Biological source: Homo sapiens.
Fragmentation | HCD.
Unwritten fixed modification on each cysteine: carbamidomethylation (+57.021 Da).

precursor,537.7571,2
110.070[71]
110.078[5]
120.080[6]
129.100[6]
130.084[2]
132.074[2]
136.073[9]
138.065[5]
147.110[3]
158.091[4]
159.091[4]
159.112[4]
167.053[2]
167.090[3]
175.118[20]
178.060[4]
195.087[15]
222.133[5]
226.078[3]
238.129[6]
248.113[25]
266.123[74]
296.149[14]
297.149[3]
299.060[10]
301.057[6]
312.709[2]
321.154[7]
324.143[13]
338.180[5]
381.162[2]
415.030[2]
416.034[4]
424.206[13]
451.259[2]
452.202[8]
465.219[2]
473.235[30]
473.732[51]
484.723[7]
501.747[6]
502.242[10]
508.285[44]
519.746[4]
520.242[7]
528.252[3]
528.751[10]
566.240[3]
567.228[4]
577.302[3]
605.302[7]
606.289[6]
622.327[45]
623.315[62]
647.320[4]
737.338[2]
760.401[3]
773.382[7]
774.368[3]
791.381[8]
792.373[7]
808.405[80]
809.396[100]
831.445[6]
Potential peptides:
1. AGHWN[+0.9840]GLYR (firm, 99%)
Modified residues: deamidation on N5
Monoisotopic mass: 1073.5043 Da
Intensity explained: 66%
Residues the ladder does not order: none
Annotation:
110.070[71] imm. H
110.078[5] ?
120.080[6] ?
129.100[6] ?
130.084[2] ?
132.074[2] ?
136.073[9] imm. Y
138.065[5] ?
147.110[3] ?
158.091[4] y1-NH3
159.091[4] imm. W
159.112[4] ?
167.053[2] ?
167.090[3] ?
175.118[20] y1
178.060[4] ?
195.087[15] internal-GH
222.133[5] ?
226.078[3] ?
238.129[6] a3
248.113[25] b3-H2O
266.123[74] b3
296.149[14] internal-HW-CO
297.149[3] ?
299.060[10] ?
301.057[6] ?
312.709[2] ?
321.154[7] y2-NH3
324.143[13] internal-HW
338.180[5] y2
381.162[2] internal-GHW
415.030[2] ?
416.034[4] ?
424.206[13] a4
451.259[2] y3
452.202[8] b4
465.219[2] y7-NH3++
473.235[30] ?
473.732[51] y7++
484.723[7] ?
501.747[6] ?
502.242[10] y8++
508.285[44] y4
519.746[4] ?
520.242[7] ?
528.252[3] ?
528.751[10] precursor-H2O++
566.240[3] ?
567.228[4] b5
577.302[3] ?
605.302[7] ?
606.289[6] y5-NH3
622.327[45] ?
623.315[62] y5
647.320[4] ?
737.338[2] b7
760.401[3] ?
773.382[7] ?
774.368[3] ?
791.381[8] ?
792.373[7] y6-NH3
808.405[80] ?
809.396[100] y6
831.445[6] ?